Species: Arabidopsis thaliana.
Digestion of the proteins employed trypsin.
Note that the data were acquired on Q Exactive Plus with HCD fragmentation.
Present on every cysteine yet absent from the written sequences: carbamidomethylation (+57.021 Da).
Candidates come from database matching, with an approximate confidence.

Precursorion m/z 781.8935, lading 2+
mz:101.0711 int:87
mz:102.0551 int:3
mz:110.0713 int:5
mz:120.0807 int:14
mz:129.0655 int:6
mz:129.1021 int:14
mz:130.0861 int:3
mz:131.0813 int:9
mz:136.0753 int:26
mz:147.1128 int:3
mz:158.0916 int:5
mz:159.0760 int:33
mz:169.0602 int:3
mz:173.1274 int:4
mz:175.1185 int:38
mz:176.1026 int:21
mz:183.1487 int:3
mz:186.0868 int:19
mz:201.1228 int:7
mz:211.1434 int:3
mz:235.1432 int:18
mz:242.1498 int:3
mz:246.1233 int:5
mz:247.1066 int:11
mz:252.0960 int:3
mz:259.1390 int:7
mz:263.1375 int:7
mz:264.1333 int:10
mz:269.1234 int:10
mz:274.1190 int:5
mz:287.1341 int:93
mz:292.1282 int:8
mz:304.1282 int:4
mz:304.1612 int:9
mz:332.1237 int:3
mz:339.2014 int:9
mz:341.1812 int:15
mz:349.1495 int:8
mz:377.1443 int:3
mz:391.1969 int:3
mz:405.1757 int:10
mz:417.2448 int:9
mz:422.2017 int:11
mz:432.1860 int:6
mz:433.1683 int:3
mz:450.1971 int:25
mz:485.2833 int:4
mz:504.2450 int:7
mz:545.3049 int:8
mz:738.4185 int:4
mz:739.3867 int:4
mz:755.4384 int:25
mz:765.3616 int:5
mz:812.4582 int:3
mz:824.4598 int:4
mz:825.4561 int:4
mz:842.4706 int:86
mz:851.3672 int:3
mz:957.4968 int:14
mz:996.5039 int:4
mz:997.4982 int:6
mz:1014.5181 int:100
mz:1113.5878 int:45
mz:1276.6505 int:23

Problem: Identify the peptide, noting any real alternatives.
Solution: TGQYVGDSPLQLER [firm]

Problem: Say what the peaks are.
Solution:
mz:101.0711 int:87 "immonium Q"
mz:102.0551 int:3 "immonium E"
mz:110.0713 int:5 "none"
mz:120.0807 int:14 "none"
mz:129.0655 int:6 "none"
mz:129.1021 int:14 "none"
mz:130.0861 int:3 "none"
mz:131.0813 int:9 "a2"
mz:136.0753 int:26 "immonium Y"
mz:147.1128 int:3 "none"
mz:158.0916 int:5 "y1-NH3"
mz:159.0760 int:33 "b2"
mz:169.0602 int:3 "none"
mz:173.1274 int:4 "none"
mz:175.1185 int:38 "y1"
mz:176.1026 int:21 "none"
mz:183.1487 int:3 "int PL-CO"
mz:186.0868 int:19 "int GQ"
mz:201.1228 int:7 "none"
mz:211.1434 int:3 "int PL"
mz:235.1432 int:18 "int YV-CO"
mz:242.1498 int:3 "int LQ"
mz:246.1233 int:5 "none"
mz:247.1066 int:11 "none"
mz:252.0960 int:3 "none"
mz:259.1390 int:7 "a3"
mz:263.1375 int:7 "int YV"
mz:264.1333 int:10 "int QY-CO"
mz:269.1234 int:10 "b3-H2O"
mz:274.1190 int:5 "none"
mz:287.1341 int:93 "b3"
mz:292.1282 int:8 "int QY"
mz:304.1282 int:4 "none"
mz:304.1612 int:9 "y2"
mz:332.1237 int:3 "none"
mz:339.2014 int:9 "int PLQ"
mz:341.1812 int:15 "none"
mz:349.1495 int:8 "int GQY"
mz:377.1443 int:3 "none"
mz:391.1969 int:3 "int QYV"
mz:405.1757 int:10 "none"
mz:417.2448 int:9 "y3"
mz:422.2017 int:11 "a4"
mz:432.1860 int:6 "b4-H2O"
mz:433.1683 int:3 "b4-NH3"
mz:450.1971 int:25 "b4"
mz:485.2833 int:4 "none"
mz:504.2450 int:7 "none"
mz:545.3049 int:8 "y4"
mz:738.4185 int:4 "y6-NH3"
mz:739.3867 int:4 "none"
mz:755.4384 int:25 "y6"
mz:765.3616 int:5 "none"
mz:812.4582 int:3 "none"
mz:824.4598 int:4 "y7-H2O"
mz:825.4561 int:4 "y7-H2O+i"
mz:842.4706 int:86 "y7"
mz:851.3672 int:3 "none"
mz:957.4968 int:14 "y8"
mz:996.5039 int:4 "y9-H2O"
mz:997.4982 int:6 "y9-NH3"
mz:1014.5181 int:100 "y9"
mz:1113.5878 int:45 "y10"
mz:1276.6505 int:23 "y11"

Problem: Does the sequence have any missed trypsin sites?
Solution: None present.

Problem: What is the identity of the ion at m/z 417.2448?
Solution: The ion y3 gives the peak at m/z 417.2448; it corresponds to the last 3 residues (LER), charge 1+.